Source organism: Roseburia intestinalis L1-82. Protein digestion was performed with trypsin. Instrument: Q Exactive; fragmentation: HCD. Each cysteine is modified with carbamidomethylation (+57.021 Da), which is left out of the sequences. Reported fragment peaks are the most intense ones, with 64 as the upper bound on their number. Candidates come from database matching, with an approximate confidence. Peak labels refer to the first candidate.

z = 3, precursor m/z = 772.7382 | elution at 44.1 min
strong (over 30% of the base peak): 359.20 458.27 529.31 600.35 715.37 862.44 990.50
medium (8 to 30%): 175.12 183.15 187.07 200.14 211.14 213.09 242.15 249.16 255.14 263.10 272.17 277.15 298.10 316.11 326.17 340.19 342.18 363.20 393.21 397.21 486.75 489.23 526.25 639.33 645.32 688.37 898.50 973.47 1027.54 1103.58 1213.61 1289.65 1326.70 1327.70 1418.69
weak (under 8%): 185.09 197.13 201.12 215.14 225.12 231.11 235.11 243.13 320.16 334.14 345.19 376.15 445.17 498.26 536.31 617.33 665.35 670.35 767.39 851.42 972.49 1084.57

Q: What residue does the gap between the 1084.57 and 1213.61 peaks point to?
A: That is a gap of 129.04, so it matches glutamate (E) (residue mass 129.04).

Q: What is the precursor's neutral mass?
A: A neutral mass of 2315.193 Da follows from (m/z − 1.00728) × 3.

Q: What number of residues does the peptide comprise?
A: Length: 21 residues.

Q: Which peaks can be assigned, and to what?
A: 175.12 y1 | 272.17 y2 | 359.20 y3 | 458.27 y4 | 529.31 y5 | 600.35 y6 | 715.37 y7 | 862.44 y8 | 990.50 y9 | 1103.58 y10 | 1289.65 y12 | 645.32 y12++ | 1418.69 y13 | 200.14 b2 | 363.20 b3 | 688.37 b6 | 393.21 b7++ | 898.50 b8 | 1027.54 b9 | 1084.57 b10 | 1213.61 b11 | 1326.70 b12 | 255.14 y2-NH3 | 342.18 y3-NH3 | 972.49 y9-H2O | 973.47 y9-NH3 | 486.75 y9-H2O++ | 345.19 b3-H2O | 670.35 b6-H2O | 183.15 internal LP-CO | 185.09 internal SP | 187.07 internal EG | 211.14 internal LP | 213.09 internal PD | 215.14 internal IE-CO | 225.12 internal IE-H2O | 235.11 internal FD-CO | 242.15 internal LQ | 243.13 internal IE | 263.10 internal FD | 298.10 internal EGE-H2O | 316.11 internal EGE | 326.17 internal PDL | 334.14 internal FDA | 340.19 internal PIE | 376.15 internal YPD | 397.21 internal PIEG | 489.23 internal YPDL | 526.25 internal PIEGE | 536.31 internal PDLPI | 639.33 internal PIEGEL | 665.35 internal PDLPIE | 1327.70 b12 isotope

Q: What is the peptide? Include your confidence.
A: AKYPDLPIEGELQFDAAVSPR (confidence 99%)

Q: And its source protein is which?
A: Phosphate acetyltransferase (pta, C7GFE6), residues 250 to 270.

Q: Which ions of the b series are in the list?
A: b2, b3, b6, b7, b8, b9, b10, b11 and b12.